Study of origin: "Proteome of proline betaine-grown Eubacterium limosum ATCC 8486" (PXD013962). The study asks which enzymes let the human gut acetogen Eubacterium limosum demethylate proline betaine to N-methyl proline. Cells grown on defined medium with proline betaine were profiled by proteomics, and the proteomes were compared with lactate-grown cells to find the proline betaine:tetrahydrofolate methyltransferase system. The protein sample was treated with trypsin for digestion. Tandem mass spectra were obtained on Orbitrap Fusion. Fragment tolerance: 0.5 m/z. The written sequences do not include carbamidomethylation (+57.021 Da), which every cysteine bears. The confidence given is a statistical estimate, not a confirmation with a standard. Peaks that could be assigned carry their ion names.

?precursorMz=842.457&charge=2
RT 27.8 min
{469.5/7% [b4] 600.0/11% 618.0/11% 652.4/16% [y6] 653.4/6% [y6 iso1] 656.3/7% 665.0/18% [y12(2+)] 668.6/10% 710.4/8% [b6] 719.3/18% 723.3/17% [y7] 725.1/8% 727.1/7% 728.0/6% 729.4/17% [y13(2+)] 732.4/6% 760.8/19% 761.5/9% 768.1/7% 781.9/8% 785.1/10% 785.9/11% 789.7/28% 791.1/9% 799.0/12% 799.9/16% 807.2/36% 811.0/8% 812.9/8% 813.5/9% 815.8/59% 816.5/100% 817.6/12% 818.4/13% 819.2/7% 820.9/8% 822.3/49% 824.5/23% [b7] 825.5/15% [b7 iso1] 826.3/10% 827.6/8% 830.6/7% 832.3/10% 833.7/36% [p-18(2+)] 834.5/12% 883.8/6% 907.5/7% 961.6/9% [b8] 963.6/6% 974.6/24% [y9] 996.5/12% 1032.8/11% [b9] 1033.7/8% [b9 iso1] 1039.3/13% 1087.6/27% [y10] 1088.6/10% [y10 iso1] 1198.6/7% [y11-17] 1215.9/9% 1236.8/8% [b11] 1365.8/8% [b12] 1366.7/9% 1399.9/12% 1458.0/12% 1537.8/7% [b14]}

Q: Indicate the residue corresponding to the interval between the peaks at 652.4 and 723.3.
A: Gap of 70.9 observed, consistent with residue mass 71.0 for alanine (A).

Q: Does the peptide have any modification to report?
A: None.

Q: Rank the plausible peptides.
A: IIELQLNHAGFETAK
Conf.: near certain